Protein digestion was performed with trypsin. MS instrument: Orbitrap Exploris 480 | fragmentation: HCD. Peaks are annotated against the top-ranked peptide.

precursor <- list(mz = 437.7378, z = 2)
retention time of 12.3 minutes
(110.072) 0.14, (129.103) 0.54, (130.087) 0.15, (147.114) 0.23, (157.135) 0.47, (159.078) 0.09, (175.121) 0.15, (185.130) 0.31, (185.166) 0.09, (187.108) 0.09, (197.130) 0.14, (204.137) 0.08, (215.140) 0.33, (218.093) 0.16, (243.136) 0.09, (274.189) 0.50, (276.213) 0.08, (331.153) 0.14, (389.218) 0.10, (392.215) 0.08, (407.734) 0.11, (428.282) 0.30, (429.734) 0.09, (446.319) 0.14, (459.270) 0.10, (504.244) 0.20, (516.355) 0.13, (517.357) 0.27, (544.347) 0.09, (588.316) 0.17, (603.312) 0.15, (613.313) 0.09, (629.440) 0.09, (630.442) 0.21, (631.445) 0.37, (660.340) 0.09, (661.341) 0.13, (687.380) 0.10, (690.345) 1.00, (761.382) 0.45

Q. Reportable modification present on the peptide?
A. Negative.

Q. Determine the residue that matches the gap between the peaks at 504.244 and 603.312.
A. The difference is 99.068, which corresponds to valine (V), residue mass 99.068.

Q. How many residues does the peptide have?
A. The peptide has 8 residues.

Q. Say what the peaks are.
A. 157.135 a2 | 159.078 int. AS | 175.121 y1 | 185.130 b2 | 187.108 int. SV | 274.189 y2 | 389.218 y3 | 504.244 y4 | 603.312 y5 | 690.345 y6 | 761.382 y7

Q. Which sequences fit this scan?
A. LASVDDVR, probability 99%

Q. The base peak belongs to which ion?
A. At m/z 690.345: y6, corresponding to the last 6 residues (SVDDVR), charge 1+.

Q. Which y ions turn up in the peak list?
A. y1, y2, y3, y4, y5, y6 and y7.